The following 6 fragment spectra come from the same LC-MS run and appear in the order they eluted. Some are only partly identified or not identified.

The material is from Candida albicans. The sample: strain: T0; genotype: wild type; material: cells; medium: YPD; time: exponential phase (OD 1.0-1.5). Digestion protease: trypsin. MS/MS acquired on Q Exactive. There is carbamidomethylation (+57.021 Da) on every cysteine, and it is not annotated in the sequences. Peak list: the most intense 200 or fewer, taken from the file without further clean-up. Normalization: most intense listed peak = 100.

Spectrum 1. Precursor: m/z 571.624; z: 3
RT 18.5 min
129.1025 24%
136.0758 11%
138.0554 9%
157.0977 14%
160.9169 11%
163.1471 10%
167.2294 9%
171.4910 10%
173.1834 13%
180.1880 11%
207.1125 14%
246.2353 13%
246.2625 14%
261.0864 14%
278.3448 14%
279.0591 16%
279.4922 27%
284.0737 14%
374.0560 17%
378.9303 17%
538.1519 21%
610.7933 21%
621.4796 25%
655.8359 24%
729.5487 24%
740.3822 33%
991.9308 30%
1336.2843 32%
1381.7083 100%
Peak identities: -
Hits: no peptide assigned

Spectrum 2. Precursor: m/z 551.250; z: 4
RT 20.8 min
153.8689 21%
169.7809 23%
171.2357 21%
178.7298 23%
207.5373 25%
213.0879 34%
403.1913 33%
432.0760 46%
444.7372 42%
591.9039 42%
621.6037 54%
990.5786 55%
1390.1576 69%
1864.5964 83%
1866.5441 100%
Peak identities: y10(2+) at 444.7372
Hits:
1. ILDPEEEDEEDGKDGGGKGGR	60%

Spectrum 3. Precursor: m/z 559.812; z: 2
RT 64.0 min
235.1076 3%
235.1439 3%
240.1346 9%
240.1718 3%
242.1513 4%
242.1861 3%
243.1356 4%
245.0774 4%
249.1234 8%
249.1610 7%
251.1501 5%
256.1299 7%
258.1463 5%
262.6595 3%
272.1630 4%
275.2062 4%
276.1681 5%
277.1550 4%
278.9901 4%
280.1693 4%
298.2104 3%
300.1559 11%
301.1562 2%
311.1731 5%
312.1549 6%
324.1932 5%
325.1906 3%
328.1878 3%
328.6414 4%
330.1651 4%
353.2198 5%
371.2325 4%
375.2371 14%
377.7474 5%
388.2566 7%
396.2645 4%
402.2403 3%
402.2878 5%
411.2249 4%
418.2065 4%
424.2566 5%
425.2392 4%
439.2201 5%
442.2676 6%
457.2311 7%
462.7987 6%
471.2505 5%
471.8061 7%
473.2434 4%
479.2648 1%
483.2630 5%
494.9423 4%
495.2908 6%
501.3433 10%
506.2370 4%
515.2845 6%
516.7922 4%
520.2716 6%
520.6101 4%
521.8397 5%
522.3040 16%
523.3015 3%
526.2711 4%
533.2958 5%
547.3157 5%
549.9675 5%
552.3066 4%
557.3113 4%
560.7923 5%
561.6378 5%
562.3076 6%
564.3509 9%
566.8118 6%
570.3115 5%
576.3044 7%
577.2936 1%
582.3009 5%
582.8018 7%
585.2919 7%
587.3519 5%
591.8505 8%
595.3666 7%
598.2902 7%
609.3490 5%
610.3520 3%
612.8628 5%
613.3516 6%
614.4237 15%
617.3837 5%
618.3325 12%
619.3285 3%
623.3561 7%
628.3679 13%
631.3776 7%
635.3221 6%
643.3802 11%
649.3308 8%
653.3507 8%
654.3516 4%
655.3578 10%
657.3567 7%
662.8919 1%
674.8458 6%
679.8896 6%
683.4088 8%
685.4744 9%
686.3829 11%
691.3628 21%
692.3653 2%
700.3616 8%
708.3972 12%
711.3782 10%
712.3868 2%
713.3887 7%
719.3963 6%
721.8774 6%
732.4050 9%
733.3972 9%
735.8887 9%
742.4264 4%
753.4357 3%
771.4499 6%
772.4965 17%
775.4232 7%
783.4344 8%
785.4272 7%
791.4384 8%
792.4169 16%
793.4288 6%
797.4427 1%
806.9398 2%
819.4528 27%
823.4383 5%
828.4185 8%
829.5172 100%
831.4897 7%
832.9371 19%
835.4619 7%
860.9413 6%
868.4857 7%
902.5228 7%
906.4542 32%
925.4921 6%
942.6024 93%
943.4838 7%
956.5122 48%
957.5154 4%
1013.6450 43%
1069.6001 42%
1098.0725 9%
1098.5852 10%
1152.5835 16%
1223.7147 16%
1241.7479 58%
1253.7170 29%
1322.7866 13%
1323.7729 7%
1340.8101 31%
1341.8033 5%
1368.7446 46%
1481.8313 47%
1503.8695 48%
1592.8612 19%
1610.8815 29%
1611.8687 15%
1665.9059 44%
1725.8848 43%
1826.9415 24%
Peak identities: y9(2+) at 495.2908, b2 +EK[Acetyl] at 300.1559, b4 +KS at 515.2845, b5 +L at 628.3679, y5-18 at 473.2434, b3-17 at 411.2249, a2 at 272.1630, b2 M+1 at 301.1562
Hits:
1. EK[Acetyl]KSLSGTAR	35%
2. EKK[Acetyl]SLSGTAR	30%
Positional isomers that this scan does not fully resolve.

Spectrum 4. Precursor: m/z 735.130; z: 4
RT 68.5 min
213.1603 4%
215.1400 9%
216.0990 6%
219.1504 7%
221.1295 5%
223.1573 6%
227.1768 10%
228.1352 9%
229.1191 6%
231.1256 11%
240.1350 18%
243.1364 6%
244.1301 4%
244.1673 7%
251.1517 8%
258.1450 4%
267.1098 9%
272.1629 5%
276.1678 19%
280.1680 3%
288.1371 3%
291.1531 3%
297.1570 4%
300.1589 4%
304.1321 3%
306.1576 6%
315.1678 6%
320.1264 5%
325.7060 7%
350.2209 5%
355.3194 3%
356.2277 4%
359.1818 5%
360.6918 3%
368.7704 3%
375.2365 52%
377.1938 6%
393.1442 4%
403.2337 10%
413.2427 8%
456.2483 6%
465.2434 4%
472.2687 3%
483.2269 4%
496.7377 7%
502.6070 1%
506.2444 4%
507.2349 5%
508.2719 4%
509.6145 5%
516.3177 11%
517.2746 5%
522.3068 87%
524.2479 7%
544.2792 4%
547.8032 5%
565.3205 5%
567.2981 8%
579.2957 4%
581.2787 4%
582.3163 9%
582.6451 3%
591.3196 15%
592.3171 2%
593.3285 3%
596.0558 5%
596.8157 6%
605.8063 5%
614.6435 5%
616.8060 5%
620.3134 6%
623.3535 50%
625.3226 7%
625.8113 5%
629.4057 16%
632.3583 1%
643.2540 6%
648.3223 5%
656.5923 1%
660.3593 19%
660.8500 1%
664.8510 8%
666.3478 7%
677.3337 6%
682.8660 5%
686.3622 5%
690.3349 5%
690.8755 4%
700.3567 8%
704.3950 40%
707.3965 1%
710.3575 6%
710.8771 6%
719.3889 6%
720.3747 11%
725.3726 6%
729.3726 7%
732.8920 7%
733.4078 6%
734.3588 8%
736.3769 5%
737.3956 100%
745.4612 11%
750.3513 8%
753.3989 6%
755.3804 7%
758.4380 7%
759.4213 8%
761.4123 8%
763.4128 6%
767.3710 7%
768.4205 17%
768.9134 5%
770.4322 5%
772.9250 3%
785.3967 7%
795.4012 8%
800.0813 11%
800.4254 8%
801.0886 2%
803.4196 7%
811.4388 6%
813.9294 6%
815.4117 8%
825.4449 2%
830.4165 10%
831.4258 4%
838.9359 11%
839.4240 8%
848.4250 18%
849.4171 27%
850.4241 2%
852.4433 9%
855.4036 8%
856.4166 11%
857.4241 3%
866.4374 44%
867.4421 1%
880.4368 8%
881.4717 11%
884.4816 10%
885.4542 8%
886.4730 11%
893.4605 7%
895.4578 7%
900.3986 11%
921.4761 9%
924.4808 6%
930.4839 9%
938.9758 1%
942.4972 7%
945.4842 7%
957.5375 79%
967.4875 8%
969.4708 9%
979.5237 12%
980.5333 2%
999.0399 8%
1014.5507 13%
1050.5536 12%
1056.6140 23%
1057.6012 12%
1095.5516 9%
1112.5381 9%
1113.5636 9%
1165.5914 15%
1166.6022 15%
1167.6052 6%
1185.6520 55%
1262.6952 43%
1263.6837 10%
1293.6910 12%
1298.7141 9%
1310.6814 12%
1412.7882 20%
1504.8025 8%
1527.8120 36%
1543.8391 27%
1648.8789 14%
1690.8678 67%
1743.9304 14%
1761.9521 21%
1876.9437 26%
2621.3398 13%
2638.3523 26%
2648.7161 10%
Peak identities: y5 at 620.3134, y6 +F at 767.3710, y8 +SI at 967.4875, y14(2+) at 750.3513, y17(2+) +FYK at 969.4708, b2 +IE at 243.1364, b11 at 1310.6814, b13(2+) +KS at 763.4128, b15(3+) +SS at 567.2981, b17(2+) +PS at 942.4972, b10-18(2+) at 565.3205, b12-18(2+) at 710.8771, a2 at 215.1400
Hits:
1. IETLNKTVTFYKSSSPSSSIFDSRSR	50%

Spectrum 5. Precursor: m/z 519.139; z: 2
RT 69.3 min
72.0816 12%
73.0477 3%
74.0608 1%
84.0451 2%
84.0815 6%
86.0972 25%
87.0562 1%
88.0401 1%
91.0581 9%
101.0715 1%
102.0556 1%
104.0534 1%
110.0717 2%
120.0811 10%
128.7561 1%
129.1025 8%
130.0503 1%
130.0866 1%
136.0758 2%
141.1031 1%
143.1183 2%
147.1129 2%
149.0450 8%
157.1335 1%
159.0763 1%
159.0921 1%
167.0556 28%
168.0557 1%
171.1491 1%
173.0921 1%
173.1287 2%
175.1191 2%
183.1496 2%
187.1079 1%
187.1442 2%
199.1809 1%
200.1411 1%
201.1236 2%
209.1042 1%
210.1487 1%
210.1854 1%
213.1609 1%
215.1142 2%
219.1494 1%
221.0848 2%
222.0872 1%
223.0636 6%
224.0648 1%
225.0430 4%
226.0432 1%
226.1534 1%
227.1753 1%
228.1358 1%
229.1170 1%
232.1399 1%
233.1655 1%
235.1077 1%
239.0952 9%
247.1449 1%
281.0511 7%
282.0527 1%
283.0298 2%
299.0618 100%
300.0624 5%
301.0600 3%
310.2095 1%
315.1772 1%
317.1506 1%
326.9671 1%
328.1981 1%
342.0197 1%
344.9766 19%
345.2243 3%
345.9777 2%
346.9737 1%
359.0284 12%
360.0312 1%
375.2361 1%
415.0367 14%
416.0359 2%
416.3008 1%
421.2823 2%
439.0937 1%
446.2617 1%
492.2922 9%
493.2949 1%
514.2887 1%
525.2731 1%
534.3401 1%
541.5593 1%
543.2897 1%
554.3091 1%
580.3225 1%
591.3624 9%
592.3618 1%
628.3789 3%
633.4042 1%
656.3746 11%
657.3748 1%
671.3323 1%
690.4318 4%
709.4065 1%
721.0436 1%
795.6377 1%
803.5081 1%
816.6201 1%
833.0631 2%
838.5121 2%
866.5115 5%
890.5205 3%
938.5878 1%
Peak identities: -
Hits: not identified

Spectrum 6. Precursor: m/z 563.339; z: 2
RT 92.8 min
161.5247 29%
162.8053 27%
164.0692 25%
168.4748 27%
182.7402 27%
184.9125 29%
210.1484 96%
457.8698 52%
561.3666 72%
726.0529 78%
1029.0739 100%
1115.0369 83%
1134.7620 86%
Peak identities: -
Hits:
1. YVVLM[Oxidation]KTKK	35%